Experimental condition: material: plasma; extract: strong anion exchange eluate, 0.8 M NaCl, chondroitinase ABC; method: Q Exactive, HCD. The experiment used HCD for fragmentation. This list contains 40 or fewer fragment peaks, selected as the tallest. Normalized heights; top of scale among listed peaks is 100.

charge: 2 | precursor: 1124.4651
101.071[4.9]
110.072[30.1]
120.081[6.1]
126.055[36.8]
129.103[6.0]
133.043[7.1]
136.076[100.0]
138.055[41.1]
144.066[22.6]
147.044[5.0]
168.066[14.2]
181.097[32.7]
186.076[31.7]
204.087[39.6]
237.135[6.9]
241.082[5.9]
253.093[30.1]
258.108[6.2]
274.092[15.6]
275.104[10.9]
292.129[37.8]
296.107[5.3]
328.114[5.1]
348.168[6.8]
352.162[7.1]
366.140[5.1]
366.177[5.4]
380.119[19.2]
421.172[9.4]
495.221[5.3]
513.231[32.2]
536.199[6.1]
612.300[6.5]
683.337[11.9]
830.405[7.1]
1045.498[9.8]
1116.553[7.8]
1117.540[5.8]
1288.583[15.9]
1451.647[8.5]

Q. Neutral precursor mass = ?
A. Taking the proton mass 1.00728 off the m/z and then multiplying by 2 gives 2246.916 Da.

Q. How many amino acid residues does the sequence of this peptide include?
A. It contains 20 residues.

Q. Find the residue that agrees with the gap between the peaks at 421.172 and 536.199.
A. Peak-to-peak difference 115.027; matches aspartate (D), residue mass 115.027.

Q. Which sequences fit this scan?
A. YQEDTC(cam)YGDAGSAFAVHDLE
P(correct): 0.99

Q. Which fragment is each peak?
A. Q immonium (101.071), H immonium (110.072), F immonium (120.081), C(cam) immonium (133.043), Y immonium (136.076), internal VH (237.135), internal HD (253.093), internal QE (258.108), b2-17 (275.104), b2 (292.129), internal VHD (352.162), internal HDL (366.177), b3 (421.172), y4-18 (495.221), y4 (513.231), b4 (536.199), y5 (612.300), y6 (683.337), y7 (830.405), y10 (1045.498), y13 (1288.583), y14 (1451.647)

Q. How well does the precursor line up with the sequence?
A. Referenced to the computed m/z of 1124.4604, the error is +4.2 ppm.